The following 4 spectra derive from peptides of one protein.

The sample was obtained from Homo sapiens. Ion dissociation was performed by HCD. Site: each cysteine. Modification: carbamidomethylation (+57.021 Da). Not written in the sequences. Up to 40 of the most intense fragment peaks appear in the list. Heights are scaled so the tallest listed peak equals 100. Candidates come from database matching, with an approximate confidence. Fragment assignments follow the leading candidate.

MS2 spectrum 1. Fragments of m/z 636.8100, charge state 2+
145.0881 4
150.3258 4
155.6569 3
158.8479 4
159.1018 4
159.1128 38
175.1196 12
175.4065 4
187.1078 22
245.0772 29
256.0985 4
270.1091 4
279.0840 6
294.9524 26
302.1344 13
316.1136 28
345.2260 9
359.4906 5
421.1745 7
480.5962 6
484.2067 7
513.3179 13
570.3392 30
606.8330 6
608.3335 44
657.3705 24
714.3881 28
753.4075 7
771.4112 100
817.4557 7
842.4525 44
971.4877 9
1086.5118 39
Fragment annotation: 175.1196: y1, 345.2260: y3, 513.3179: y5, 570.3392: y6, 657.3705: y7, 714.3881: y8, 771.4112: y9, 842.4525: y10, 971.4877: y11, 1086.5118: y12, 187.1078: b2, 302.1344: b3, 753.4075: y9-H2O, 484.2067: b5-H2O, 159.1128: a2, 245.0772: int(DE), 316.1136: int(DEA)
Rank 1: SVDEAGGSGPAGLR
ID confidence: 0.99

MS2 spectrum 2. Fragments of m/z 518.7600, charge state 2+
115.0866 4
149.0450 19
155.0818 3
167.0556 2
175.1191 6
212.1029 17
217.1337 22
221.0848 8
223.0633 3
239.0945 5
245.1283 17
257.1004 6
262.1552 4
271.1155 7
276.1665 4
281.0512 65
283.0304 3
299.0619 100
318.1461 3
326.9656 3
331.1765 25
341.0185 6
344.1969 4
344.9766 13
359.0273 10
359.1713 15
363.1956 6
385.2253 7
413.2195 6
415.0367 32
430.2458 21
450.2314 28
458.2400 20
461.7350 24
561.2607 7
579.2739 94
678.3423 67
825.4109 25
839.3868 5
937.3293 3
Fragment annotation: 175.1191: y1, 276.1665: y2, 363.1956: y3, 450.2314: y4, 579.2739: y5, 678.3423: y6, 825.4109: y7, 461.7350: y8 2+, 212.1029: b3, 359.1713: b4, 458.2400: b5, 561.2607: y5-H2O, 331.1765: a4, 430.2458: a5, 155.0818: int(GP), 217.1337: int(PF-CO), 245.1283: int(PF), 344.1969: int(PFV)
Rank 1: GGPFVESSTR
ID confidence: 0.90

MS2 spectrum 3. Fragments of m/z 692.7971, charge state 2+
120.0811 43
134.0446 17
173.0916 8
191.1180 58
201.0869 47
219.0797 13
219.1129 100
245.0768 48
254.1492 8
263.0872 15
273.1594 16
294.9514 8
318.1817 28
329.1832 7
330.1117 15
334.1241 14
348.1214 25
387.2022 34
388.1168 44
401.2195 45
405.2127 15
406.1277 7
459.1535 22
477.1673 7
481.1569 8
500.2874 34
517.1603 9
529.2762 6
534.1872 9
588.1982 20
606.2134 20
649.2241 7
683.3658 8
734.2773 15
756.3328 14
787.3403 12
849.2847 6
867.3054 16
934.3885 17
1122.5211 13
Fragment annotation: 134.0446: y1, 263.0872: y2, 334.1241: y3, 481.1569: y4, 867.3054: y7, 219.1129: b2, 318.1817: b3, 405.2127: b4, 1122.5211: b10, 245.0768: y2-H2O, 849.2847: y7-H2O, 387.2022: b4-H2O, 500.2874: b5-H2O, 191.1180: a2, 173.0916: int(AE-CO), 201.0869: int(AE), 219.0797: int(M[+15.9949]A), 329.1832: int(SIQ), 330.1117: int(EM[+15.9949]A-H2O), 348.1214: int(EM[+15.9949]A), 388.1168: int(EEM[+15.9949]-H2O), 406.1277: int(EEM[+15.9949]), 477.1673: int(EEM[+15.9949]A), 534.1872: int(QEEM[+15.9949]), 120.0811: immonium F
Rank 1: AFVSIQEEM[+15.9949]AED
ID confidence: 0.90

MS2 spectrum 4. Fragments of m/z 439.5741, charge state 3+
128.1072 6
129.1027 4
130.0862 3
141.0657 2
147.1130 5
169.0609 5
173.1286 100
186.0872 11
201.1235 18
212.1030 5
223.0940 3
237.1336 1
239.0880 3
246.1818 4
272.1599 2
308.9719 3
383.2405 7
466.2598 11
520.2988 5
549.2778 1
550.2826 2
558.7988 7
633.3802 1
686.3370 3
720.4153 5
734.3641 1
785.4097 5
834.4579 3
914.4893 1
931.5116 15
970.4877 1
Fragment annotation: 147.1130: y1, 246.1818: y2, 383.2405: y3, 520.2988: y4, 633.3802: y5, 720.4153: y6, 834.4579: y7, 931.5116: y8, 466.2598: y8 2+, 558.7988: y10 2+, 201.1235: b2, 272.1599: b3, 129.1027: y1-H2O, 130.0862: y1-NH3, 914.4893: y8-NH3, 550.2826: y10-NH3 2+, 173.1286: a2, 186.0872: int(AN), 212.1030: int(NP), 237.1336: int(HV), 549.2778: int(PNSLH), 686.3370: int(PNSLHH)
Rank 1: SIANPNSLHHVK
ID confidence: 0.99

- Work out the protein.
  Rho-related BTB domain-containing protein 2 (RHOBTB2, Q9BYZ6).

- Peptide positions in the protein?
  SIANPNSLHHVK (108-119), SVDEAGGSGPAGLR (350-363), AFVSIQEEMAED (392-403), GGPFVESSTR (530-539).

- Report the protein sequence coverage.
  Of 727 residues, they cover 48 (7%).